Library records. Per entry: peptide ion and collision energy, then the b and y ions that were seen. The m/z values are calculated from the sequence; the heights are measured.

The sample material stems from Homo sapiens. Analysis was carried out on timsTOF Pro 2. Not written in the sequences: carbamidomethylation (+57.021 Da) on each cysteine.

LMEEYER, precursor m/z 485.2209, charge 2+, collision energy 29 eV
245.132 <0.08> b_2+
304.162 <0.10> y_2+
467.225 <0.14> y_3+
596.267 <0.25> y_4+
666.280 <0.11> b_5+
725.310 <1.00> y_5+
856.351 <0.51> y_6+

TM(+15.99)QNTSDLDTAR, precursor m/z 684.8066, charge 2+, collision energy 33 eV
347.204 <1.00> y_3+
377.149 <0.58> b_3+
462.231 <0.44> y_4+
575.315 <0.50> y_5+
690.342 <0.48> y_6+
777.374 <0.63> y_7+
878.421 <0.70> y_8+
907.383 <0.23> b_8+
992.464 <0.63> y_9+
1022.410 <0.41> b_9+
1120.523 <0.65> y_10+
1123.457 <0.33> b_10+

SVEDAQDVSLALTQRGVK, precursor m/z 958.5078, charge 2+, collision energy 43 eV
303.203 <0.11> y_3+
502.214 <0.57> b_5+
587.362 <0.61> y_5+
688.410 <1.00> y_6+
745.300 <0.58> b_7+
801.494 <0.50> y_7+
844.368 <0.85> b_8+
872.531 <0.51> y_8+
985.615 <0.11> y_9+
1072.647 <0.98> y_10+
1115.521 <0.61> b_11+
1171.716 <0.39> y_11+
1228.606 <0.11> b_12+
1286.743 <0.36> y_12+
1414.801 <0.42> y_13+
1613.813 <0.50> b_15+

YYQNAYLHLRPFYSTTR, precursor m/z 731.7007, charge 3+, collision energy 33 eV
327.134 <0.42> b_2+
455.193 <0.90> b_3+
514.270 <0.95> y_8++
583.785 <0.08> b_9++
627.310 <0.47> y_5+
639.341 <1.00> y_10++
640.273 <0.43> b_5+
661.836 <0.20> b_10++
695.883 <0.36> y_11++
777.415 <0.31> y_12++
783.896 <0.42> b_12++
803.336 <0.41> b_6+
812.933 <0.50> y_13++
869.955 <0.81> y_14++
871.431 <0.11> y_7+
916.420 <0.36> b_7+
933.984 <0.65> y_15++
1015.516 <0.97> y_16++

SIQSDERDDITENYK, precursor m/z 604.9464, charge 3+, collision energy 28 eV
329.182 <0.43> b_3+
416.214 <0.34> b_4+
553.262 <0.16> y_4+
641.799 <0.39> y_10++
654.309 <0.06> y_5+
695.310 <0.38> b_12++
699.313 <0.50> y_11++
742.829 <0.72> y_12++
806.858 <1.00> y_13++
1046.438 <0.21> b_9+
1260.570 <0.27> b_11+

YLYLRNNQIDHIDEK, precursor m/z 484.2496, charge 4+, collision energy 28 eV
276.155 <0.23> y_2+
277.155 <1.00> b_2+
391.182 <0.62> y_3+
412.227 <0.49> b_6++
504.266 <0.54> y_4+
641.325 <0.86> y_5+
691.345 <0.59> y_11++
756.352 <0.89> y_6+
829.418 <0.78> y_13++
829.918 <0.81> b_13++
869.436 <0.61> y_7+
997.495 <0.23> y_8+
1225.581 <0.49> y_10+

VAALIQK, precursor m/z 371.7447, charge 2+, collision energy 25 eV
275.171 <0.36> y_2+
388.255 <0.31> y_3+
501.340 <0.53> y_4+
572.377 <0.81> y_5+
643.414 <1.00> y_6+

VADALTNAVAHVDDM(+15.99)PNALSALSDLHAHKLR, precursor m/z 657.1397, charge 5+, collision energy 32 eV
288.203 <0.48> y_2+
357.177 <0.57> b_4+
381.230 <0.50> y_6++
416.298 <0.23> y_3+
437.772 <0.42> y_7++
470.261 <0.71> b_5+
495.286 <0.48> y_8++
538.802 <0.71> y_9++
553.357 <0.63> y_4+
571.309 <0.37> b_6+
595.344 <0.46> y_10++
624.394 <0.42> y_5+
630.862 <0.78> y_11++
674.378 <0.27> y_12++
685.352 <0.10> b_7+
696.841 <0.39> b_14++
730.920 <0.95> y_13++
756.389 <0.41> b_8+
761.453 <0.37> y_6+
766.439 <0.52> y_14++
823.460 <0.48> y_15++
871.987 <1.00> y_16++
874.537 <0.54> y_7+
911.425 <0.25> b_18++
989.564 <0.28> y_8+
1076.596 <0.16> y_9+
1110.066 <0.50> y_20++
1189.680 <0.43> y_10+
1214.114 <0.60> y_22++
1460.833 <0.20> y_13+
1539.711 <0.24> b_15+